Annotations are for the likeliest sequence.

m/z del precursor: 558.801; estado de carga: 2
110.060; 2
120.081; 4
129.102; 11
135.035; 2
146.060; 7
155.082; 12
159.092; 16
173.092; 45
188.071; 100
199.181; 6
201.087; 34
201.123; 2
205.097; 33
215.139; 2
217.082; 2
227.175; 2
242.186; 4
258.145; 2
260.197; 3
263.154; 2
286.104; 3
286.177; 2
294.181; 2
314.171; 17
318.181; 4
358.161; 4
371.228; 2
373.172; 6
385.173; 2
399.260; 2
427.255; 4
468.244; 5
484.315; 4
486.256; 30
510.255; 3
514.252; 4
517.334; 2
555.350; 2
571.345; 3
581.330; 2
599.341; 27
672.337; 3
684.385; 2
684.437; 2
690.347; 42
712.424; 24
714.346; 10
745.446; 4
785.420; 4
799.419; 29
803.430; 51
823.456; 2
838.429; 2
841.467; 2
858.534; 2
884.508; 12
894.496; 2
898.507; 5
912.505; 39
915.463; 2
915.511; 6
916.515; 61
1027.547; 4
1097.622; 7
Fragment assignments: y1 +W = 205.097, y2 +L = 318.181, y5 +KED = 690.347, y6 +I = 803.430, y7 +I = 916.515, b2 +AE = 201.087, b3 +I = 314.171, b4 +I = 427.255, b5 +K = 555.350, b7 +ED = 799.419, b8 +L = 912.505, y5-H2O = 672.337, y6-H2O = 785.420, y7-H2O = 898.507, y8-H2O = 1027.547, b8-H2O = 894.496, a2 = 173.092, a3 = 286.177, a4 = 399.260, a8 = 884.508, internal II-CO = 199.181, internal II = 227.175, internal IK = 242.186, internal KE = 258.145, internal EDL = 358.161, internal IKE = 371.228, internal KED = 373.172, internal EIIK = 484.315, internal IKED = 486.256, W immonium = 159.092
Candidates:
1. AEIIKEDLW	secure, 99%
Matched intensity: 64%
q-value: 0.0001
Organism: Homo sapiens
Measured neutral mass: 1115.587 Da
Order not shown by the fragments: A1-E2, E6-D7

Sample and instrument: Species of origin: Homo sapiens. Experimental condition: material: primary tumor tissue (sigmoid colon); clinical group: colon adenocarcinoma; extract: HLA class I peptides (W6/32 immunoprecipitation). Note that the peptides were measured with no protease digestion. Run on Orbitrap Ascend.